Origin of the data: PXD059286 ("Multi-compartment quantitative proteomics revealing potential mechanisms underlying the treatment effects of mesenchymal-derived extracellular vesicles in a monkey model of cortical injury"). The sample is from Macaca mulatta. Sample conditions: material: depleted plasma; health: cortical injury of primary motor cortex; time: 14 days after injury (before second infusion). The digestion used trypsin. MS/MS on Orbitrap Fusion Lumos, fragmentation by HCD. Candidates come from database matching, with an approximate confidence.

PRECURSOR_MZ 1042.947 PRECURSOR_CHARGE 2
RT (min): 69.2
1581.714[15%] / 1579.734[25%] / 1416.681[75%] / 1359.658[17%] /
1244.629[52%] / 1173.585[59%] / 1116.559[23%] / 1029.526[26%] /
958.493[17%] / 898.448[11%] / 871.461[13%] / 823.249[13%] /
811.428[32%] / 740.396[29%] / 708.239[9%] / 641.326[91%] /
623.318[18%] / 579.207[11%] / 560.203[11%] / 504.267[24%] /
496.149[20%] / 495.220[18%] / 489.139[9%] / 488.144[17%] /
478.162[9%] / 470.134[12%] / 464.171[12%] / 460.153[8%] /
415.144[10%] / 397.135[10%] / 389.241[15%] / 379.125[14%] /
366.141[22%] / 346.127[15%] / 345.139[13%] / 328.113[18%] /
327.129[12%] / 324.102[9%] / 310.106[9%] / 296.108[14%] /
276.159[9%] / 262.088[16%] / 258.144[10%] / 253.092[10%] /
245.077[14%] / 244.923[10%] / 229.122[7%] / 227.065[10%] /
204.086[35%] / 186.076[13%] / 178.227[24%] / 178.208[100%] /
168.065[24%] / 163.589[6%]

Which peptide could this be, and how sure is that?
EDTC[Carbamidomethyl]YGDAGSAFAVHDLEK
Est. probability: 99%

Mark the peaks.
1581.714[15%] none / 1579.734[25%] y(15) / 1416.681[75%] y(14) / 1359.658[17%] y(13) /
1244.629[52%] y(12) / 1173.585[59%] y(11) / 1116.559[23%] y(10) / 1029.526[26%] y(9) /
958.493[17%] y(8) / 898.448[11%] none / 871.461[13%] none / 823.249[13%] b(7)-18 /
811.428[32%] y(7) / 740.396[29%] y(6) / 708.239[9%] b(6)-18 / 641.326[91%] y(5) /
623.318[18%] y(5)-18 / 579.207[11%] none / 560.203[11%] none / 504.267[24%] y(4) /
496.149[20%] internal C[Carbamidomethyl]YGD / 495.220[18%] internal HDLE / 489.139[9%] none / 488.144[17%] b(4)-18 /
478.162[9%] none / 470.134[12%] none / 464.171[12%] none / 460.153[8%] none /
415.144[10%] none / 397.135[10%] none / 389.241[15%] y(3) / 379.125[14%] none /
366.141[22%] none / 346.127[15%] b(3) / 345.139[13%] none / 328.113[18%] b(3)-18 /
327.129[12%] none / 324.102[9%] internal C[Carbamidomethyl]Y / 310.106[9%] none / 296.108[14%] internal C[Carbamidomethyl]Y-28 /
276.159[9%] y(2) / 262.088[16%] internal TC[Carbamidomethyl] / 258.144[10%] y(2)-18 / 253.092[10%] internal HD /
245.077[14%] b(2) / 244.923[10%] none / 229.122[7%] none / 227.065[10%] b(2)-18 /
204.086[35%] none / 186.076[13%] none / 178.227[24%] none / 178.208[100%] none /
168.065[24%] none / 163.589[6%] none